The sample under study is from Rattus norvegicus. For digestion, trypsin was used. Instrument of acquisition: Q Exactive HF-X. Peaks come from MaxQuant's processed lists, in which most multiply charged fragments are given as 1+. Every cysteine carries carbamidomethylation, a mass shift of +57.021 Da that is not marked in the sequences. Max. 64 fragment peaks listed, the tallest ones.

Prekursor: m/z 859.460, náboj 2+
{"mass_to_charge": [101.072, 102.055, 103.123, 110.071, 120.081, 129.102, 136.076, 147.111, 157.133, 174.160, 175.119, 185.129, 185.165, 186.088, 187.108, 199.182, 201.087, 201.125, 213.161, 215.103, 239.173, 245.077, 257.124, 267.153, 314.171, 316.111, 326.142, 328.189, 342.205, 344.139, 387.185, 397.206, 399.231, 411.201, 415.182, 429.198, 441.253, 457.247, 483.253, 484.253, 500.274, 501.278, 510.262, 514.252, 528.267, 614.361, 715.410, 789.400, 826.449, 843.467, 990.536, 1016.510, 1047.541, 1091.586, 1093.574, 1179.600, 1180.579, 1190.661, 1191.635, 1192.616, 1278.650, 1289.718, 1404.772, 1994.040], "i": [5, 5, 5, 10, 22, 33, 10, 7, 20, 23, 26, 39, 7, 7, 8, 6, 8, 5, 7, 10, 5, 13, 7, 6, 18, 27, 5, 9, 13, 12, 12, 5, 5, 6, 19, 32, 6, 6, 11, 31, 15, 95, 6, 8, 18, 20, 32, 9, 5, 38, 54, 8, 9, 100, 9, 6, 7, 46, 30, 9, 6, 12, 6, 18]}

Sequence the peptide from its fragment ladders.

A neutral mass of 1716.905 Da follows from the precursor at m/z 859.460 with charge 2+.

Here is the y series, read from the C-terminus and starting from water plus a proton (19.018):
y1 175.119: +156.101 = R
y ion 501.278: +326.159 = an open gap
y ion 614.361: +113.083 = L/I
y ion 715.410: +101.049 = T
y ion 843.467: +128.057 = Q
y ion 990.536: +147.069 = F
y ion 1091.586: +101.050 = T
y ion 1190.661: +99.075 = V
y ion 1289.718: +99.057 = V
Delta (MH+ - last y): 428.19 = an open gap

b ladder as read from the N-terminus, with a proton (1.007) as the base:
b2 185.129: +184.122 = a gap that fits A + L/I (order open)
b3 314.171: +129.042 = E
b4 429.198: +115.027 = D
b5 528.267: +99.069 = V

That gives <gap 184.122>EDVVTFQTL<gap 326.159>R; these steps do not settle the rest. Leu and Ile weigh the same, so both are written L.

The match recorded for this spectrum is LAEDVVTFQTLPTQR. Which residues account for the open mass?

184.122 = LA (calculated 184.121)
326.159 = PTQ (calculated 326.159)
Its calculated mass is 1716.905 Da, and the precursor gives 1716.905.

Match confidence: very high
Fragment assignments:
  175.119 y1
  501.278 y4
  614.361 y5
  715.410 y6
  843.467 y7
  990.536 y8
  1091.586 y9
  1190.661 y10
  1289.718 y11
  185.129 b2
  314.171 b3
  429.198 b4
  528.267 b5
  484.253 y4-NH3
  826.449 y7-NH3
  157.133 a2
  500.274 a5
  187.108 DV-CO internal
  201.087 AE internal
  201.125 VT internal
  215.103 DV internal
  245.077 ED internal
  316.111 AED internal
  415.182 AEDV internal
  101.072 imm Q
  102.055 imm E
  120.081 imm F